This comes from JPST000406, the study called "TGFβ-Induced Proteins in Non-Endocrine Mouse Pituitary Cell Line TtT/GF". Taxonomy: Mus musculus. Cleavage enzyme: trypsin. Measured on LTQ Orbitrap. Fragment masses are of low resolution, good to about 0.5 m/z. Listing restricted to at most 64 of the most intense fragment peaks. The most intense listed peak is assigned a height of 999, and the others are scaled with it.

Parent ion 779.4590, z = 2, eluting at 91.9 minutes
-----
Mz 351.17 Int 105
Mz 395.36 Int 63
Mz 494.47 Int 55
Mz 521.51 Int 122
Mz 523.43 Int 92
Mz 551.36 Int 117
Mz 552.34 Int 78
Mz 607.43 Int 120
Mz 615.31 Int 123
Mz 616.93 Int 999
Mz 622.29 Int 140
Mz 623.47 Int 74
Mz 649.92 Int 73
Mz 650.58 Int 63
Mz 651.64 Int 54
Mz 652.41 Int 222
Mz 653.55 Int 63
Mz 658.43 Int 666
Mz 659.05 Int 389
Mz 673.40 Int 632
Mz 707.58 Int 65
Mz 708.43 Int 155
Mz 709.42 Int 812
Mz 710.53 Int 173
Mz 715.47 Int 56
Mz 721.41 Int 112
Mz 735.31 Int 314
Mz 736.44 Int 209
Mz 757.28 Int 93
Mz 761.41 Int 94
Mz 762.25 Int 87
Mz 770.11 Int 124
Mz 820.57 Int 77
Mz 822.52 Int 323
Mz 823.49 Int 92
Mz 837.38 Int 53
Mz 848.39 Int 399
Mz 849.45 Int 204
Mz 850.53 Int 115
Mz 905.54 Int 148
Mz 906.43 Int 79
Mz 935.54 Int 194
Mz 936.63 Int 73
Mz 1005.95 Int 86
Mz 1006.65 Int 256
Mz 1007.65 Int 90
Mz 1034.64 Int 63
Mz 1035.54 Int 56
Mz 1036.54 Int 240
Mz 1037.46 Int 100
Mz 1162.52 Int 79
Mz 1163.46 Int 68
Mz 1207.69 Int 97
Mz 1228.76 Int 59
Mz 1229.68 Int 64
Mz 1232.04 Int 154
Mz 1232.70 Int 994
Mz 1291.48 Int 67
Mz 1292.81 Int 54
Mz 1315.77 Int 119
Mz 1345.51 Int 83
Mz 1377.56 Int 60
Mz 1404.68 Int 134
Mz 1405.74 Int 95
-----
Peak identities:
351.17: y3
521.51: y5
650.58: y6
721.41: y7
1036.54: y9
1232.70: y11
616.93: y11^2
673.40: y12^2
708.43: b6
837.38: b7
1207.69: b11
395.36: a4
494.47: a5
Peptide: VLLPVWEAEGLGLR[+6.0201] (99%)
Modifications: a heavy SILAC label on R14
Molecular formula: C67[13C]6H118N18O19
Mass error: +0.8 ppm
Intensity explained: 33%
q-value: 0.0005
Protein match: E3 ubiquitin-protein ligase HECTD3 (Hectd3, Q3U487)
Protein positions: 61-74
Protein's organism: Mus musculus
Observed mass: 1556.903 Da
Residues the ladder does not order: V1-L2, P4-V5, G10-L11, G12-R14